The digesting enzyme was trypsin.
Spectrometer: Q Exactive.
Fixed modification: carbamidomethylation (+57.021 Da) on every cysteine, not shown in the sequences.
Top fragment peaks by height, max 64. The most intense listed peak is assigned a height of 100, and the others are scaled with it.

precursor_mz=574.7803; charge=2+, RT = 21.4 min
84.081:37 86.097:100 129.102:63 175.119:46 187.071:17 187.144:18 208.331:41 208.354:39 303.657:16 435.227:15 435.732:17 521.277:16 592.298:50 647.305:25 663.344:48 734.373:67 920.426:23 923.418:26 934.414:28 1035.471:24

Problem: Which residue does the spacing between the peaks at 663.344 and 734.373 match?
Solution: The distance between the peaks is 71.029, which fits the residue mass of alanine (A), 71.037.

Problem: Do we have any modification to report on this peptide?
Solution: Nope.

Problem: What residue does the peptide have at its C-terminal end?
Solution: R = arginine.

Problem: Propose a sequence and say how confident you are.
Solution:
* LDGEAAASGTTR | 0.99

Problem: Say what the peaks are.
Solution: 86.097 = imm(L/I); 175.119 = y1; 187.071 = internal GE; 521.277 = y5; 592.298 = y6; 663.344 = y7; 734.373 = y8; 920.426 = y10; 1035.471 = y11

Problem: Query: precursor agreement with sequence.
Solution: Computed m/z 574.7807, giving -0.8 ppm error.

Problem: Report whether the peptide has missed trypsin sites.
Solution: No site was missed.

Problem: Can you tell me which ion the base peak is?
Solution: The peak at m/z 86.097 is imm(L/I): the immonium ion of leucine or isoleucine.

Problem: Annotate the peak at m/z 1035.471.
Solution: The peak at m/z 1035.471 is y11: the last 11 residues (DGEAAASGTTR), charge 1+.